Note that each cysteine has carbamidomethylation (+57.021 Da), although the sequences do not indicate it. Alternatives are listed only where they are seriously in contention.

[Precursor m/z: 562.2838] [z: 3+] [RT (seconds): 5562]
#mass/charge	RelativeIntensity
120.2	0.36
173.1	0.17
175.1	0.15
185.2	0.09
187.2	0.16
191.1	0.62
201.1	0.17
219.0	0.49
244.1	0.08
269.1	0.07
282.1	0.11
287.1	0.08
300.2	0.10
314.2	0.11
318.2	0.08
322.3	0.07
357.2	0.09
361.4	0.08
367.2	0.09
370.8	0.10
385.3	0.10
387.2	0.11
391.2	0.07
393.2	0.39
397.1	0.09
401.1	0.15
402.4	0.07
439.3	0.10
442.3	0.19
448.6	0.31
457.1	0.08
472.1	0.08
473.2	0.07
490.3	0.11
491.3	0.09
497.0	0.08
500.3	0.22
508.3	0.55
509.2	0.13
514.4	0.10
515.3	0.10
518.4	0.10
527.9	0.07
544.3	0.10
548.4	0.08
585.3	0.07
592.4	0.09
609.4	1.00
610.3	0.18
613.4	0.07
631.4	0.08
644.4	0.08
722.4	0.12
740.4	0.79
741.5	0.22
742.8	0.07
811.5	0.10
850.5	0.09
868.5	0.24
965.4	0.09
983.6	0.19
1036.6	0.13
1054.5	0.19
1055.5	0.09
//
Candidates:
1. AFVSLLADGAMTDAFR | 99%
Modifications: none; Elemental formula: C75H117N19O23S; Theoretical neutral mass: 1683.8290 Da; Precursor mass error: +0.3 ppm; Intensity explained: 66%; Backbone bonds with an ion: 13 of 15; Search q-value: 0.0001; Observed mass: 1683.830 Da
Peak annotations: 609.4 is y(5) | 740.4 is y(6) | 191.1 is a(2) | 508.3 is y(4) | 219.0 is b(2) | 393.2 is y(3) | 120.2 is immonium F | 868.5 is y(8) | 500.3 is b(5)-H2O | 741.5 is y(6) M+1 | 983.6 is y(9) | 1054.5 is y(10) | 610.3 is y(5) M+1 | 201.1 is b(2)-H2O | 175.1 is y(1) | 509.2 is y(4) M+1 | 722.4 is y(6)-H2O | 387.2 is b(4)-H2O | 490.3 is y(4)-H2O or a(5) | 300.2 is b(3)-H2O | 811.5 is y(7) | 370.8 is y(6) 2+ | 518.4 is b(5) | 1055.5 is y(10) M+1 | 318.2 is b(3) | 631.4 is b(6) | 613.4 is b(6)-H2O | 527.9 is y(10) 2+ | 322.3 is y(2)

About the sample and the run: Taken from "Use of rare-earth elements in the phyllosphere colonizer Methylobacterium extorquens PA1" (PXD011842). The material is from Methylorubrum extorquens PA1. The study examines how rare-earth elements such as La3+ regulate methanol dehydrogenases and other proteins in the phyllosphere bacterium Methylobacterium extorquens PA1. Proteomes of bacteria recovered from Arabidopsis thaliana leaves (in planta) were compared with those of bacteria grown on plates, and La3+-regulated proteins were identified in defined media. Sample details: strain: PA1; material: bacterial cells. Protein cleavage by trypsin. MS/MS on Orbitrap Fusion, fragmentation by HCD. Low-resolution MS/MS; allow 0.5 m/z on fragment masses.